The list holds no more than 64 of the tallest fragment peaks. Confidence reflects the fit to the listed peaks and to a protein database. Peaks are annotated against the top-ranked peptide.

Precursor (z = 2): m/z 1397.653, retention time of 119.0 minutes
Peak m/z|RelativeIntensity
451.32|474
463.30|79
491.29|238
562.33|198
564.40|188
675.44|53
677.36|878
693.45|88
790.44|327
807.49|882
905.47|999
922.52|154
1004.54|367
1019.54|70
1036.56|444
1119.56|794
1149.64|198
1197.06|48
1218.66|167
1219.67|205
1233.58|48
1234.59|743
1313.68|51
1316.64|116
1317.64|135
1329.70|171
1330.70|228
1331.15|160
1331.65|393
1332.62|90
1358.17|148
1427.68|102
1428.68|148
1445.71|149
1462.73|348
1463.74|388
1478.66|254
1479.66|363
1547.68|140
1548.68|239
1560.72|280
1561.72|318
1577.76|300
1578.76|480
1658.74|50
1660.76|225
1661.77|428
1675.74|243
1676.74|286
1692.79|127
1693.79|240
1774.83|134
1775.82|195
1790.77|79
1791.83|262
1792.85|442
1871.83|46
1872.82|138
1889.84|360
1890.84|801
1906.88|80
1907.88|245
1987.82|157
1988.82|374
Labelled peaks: 451.32 y1 | 564.40 y2 | 693.45 y3 | 807.49 y4 | 922.52 y5 | 1036.56 y6 | 1149.64 y7 | 1316.64 y8 | 1560.72 y10 | 1675.74 y11 | 1790.77 y12 | 1889.84 y13 | 491.29 b1 | 562.33 b2 | 677.36 b3 | 790.44 b4 | 905.47 b5 | 1004.54 b6 | 1119.56 b7 | 1234.59 b8 | 1478.66 b10 | 1987.82 b14 | 675.44 y3-H2O | 1019.54 y6-NH3 | 1218.66 y8-H3PO4 | 1427.68 y9-H2O | 1462.73 y10-H3PO4 | 1577.76 y11-H3PO4 | 1692.79 y12-H3PO4 | 1871.83 y13-H2O | 1906.88 y14-H3PO4 | 1547.68 b11-H3PO4 | 1660.76 b12-H3PO4 | 463.30 a1 | 1219.67 y8-H3PO4 isotope | 1317.64 y8 isotope | 1428.68 y9-H2O isotope | 1463.74 y10-H3PO4 isotope | 1479.66 b10 isotope | 1548.68 b11-H3PO4 isotope | 1561.72 y10 isotope | 1578.76 y11-H3PO4 isotope | 1661.77 b12-H3PO4 isotope | 1676.74 y11 isotope | 1693.79 y12-H3PO4 isotope | 1890.84 y13 isotope
Ranked matches: {"[TMTpro]-WADIDVDDDES[Phospho]INDNEIK[TMTpro]": "very high"}
Mods: a TMTpro tag on the N-terminus, phosphorylation on S11 and a TMTpro tag on K18
Chemical formula: C104[13C]14H183N24[15N]4O47P
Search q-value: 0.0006

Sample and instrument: Sample from Plasmodium falciparum 3D7. Experimental condition: strain: 3D7; material: schizonts; treatment: compound 2 for 2 h then washout for 15 min; extract: phosphopeptides (SMOAC TiO2 and Fe-NTA), high pH reversed-phase fraction; tmt mix: PKG-GFP control, pkg T695A and pkg T695E lines (rapamycin treated), 3 biological x 2 technical replicates; fraction: 4. The protease used was trypsin. Note that the data were acquired on Orbitrap Eclipse with CID fragmentation.